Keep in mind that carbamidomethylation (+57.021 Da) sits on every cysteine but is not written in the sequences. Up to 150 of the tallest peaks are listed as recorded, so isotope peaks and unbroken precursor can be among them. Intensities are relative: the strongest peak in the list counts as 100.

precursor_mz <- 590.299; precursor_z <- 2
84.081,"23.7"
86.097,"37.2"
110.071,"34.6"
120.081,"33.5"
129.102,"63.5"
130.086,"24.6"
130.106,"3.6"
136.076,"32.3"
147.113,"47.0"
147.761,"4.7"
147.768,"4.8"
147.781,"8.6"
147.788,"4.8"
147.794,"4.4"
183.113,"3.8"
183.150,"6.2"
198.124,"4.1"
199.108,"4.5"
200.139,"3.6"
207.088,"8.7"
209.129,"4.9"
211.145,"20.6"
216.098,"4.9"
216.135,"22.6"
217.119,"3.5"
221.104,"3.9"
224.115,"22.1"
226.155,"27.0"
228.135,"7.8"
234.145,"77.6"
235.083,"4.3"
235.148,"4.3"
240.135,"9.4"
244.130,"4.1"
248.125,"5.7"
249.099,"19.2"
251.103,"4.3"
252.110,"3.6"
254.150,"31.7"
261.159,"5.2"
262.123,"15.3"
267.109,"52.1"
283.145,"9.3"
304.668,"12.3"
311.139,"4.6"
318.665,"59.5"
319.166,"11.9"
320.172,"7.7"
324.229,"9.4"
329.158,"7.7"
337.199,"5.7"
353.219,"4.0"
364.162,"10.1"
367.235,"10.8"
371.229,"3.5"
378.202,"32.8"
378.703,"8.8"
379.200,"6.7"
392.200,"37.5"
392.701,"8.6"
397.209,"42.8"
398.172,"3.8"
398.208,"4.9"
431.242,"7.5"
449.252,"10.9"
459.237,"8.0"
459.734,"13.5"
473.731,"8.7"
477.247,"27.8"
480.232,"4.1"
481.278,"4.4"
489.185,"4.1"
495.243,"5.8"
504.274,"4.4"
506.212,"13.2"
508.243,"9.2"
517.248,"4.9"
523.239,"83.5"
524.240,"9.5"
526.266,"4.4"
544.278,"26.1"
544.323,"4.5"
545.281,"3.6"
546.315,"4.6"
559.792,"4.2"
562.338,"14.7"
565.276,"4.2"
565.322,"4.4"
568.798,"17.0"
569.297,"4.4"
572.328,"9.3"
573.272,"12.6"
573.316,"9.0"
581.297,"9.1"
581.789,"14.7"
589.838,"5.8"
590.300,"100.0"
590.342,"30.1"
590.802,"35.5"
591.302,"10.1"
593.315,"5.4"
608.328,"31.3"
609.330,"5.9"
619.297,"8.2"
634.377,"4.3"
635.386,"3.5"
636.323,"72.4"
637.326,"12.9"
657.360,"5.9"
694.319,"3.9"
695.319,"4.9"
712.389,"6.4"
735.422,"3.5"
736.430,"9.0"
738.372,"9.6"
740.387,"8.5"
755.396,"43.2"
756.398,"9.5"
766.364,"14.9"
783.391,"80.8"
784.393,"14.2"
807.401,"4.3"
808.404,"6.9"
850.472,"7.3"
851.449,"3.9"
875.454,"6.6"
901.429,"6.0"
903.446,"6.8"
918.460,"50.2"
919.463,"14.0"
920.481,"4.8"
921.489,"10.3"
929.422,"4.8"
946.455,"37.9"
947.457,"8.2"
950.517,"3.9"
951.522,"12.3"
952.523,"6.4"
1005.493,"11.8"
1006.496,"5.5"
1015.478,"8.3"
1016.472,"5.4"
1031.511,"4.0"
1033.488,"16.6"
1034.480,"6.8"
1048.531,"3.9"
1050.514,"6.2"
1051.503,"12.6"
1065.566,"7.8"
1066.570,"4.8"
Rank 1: T(ph)GKRIYFSK (75%) or TGKRIY(ph)FSK (10%) or T(ph)GKRIFYSK (10%)
Measured neutral mass: 1178.583 Da
Interpreted peaks (best match):
- 147.113: y1
- 234.145: y2
- 544.278: y4
- 657.360: y5
- 523.239: b4
- 262.123: b4²⁺
- 636.323: b5
- 318.665: b5²⁺
- 946.455: b7
- 473.731: b7²⁺
- 1033.488: b8
- 517.248: b8²⁺
- 129.102: y1-H2O
- 130.086: y1-NH3
- 216.135: y2-H2O
- 217.119: y2-NH3
- 526.266: y4-H2O
- 506.212: b4-NH3
- 619.297: b5-NH3
- 929.422: b7-NH3
- 1015.478: b8-H2O
- 508.243: b8-H2O²⁺
- 495.243: a4
- 608.328: a5
- 918.460: a7
- 1005.493: a8
- 581.297: precursor-H2O²⁺
- 581.789: precursor-NH3²⁺
- 590.300: precursor²⁺
- 398.172: int YFS
- 84.081: Imm-K-NH3
- 86.097: Imm-L/I
- 120.081: Imm-F
- 136.076: Imm-Y
- 130.106: y1-H2O+i
- 235.148: y2+i
- 319.166: b5²⁺+i
- 524.240: b4+i
- 545.281: y4+i
- 590.802: precursor²⁺+i
- 591.302: precursor²⁺+2i
- 609.330: a5+i
- 637.326: b5+i
- 919.463: a7+i
- 920.481: a7+2i
- 947.457: b7+i
- 1006.496: a8+i
- 1016.472: b8-H2O+i
- 1034.480: b8+i

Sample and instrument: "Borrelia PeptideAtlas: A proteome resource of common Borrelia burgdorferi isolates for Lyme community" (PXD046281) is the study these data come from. The sample was obtained from Borreliella burgdorferi. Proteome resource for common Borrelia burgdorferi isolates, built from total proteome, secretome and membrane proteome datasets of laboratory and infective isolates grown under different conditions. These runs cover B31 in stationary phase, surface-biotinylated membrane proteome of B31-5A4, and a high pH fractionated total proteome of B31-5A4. Sample details: run type: fraction series; strain: B31-5A4; extract: total proteome, high pH reversed-phase fractionation; fraction: fraction 3.